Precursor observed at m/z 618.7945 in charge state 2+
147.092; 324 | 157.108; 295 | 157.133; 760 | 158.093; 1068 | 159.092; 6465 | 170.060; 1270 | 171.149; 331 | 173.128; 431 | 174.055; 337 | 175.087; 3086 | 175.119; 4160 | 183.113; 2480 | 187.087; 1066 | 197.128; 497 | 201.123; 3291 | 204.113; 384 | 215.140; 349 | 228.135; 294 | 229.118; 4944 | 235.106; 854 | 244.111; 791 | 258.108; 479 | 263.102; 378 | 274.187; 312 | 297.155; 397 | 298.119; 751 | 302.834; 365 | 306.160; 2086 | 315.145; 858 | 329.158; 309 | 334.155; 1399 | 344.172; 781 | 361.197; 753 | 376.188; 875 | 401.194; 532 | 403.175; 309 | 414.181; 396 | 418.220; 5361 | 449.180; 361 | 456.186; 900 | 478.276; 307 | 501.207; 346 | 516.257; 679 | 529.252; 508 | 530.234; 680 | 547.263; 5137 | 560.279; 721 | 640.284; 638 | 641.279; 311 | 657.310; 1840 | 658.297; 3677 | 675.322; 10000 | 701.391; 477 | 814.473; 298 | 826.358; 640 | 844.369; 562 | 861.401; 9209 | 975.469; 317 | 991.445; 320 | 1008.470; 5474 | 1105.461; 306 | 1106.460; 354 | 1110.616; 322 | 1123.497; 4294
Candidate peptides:
* LDFWQEGWR	secure, 99%
Precursor error: +1.7 ppm
Bonds covered: 8 of 8
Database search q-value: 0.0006
Species: Homo sapiens
Neutral mass: 1235.574 Da
Peptide ends: one end was not made by the enzyme
Ions assigned: y1 175.119, y2 361.197, y3 418.220, y4 547.263, y5 675.322, y6 861.401, y7 1008.470, y8 1123.497, b2 229.118, b3 376.188, y1-H2O 157.108, y1-NH3 158.093, y2-NH3 344.172, y3-NH3 401.194, y4-H2O 529.252, y4-NH3 530.234, y5-H2O 657.310, y5-NH3 658.297, y5-H2O 2+ 329.158, y6-NH3 844.369, y7-NH3 991.445, y8-NH3 1106.460, a2 201.123, DF-CO internal 235.106, GW internal 244.111, QE internal 258.108, DF internal 263.102, FW-CO internal 306.160, WQ internal 315.145, FW internal 334.155, DFW internal 449.180, WQEG internal 501.207, immonium W 159.092

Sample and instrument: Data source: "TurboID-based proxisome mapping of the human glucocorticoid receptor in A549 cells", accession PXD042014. Sample organism: Homo sapiens. The sample: strain: A549; material: cells; extract: streptavidin pull-down of biotinylated proteins. Digested with trypsin. Fragmentation by HCD; spectra measured on Q Exactive HF.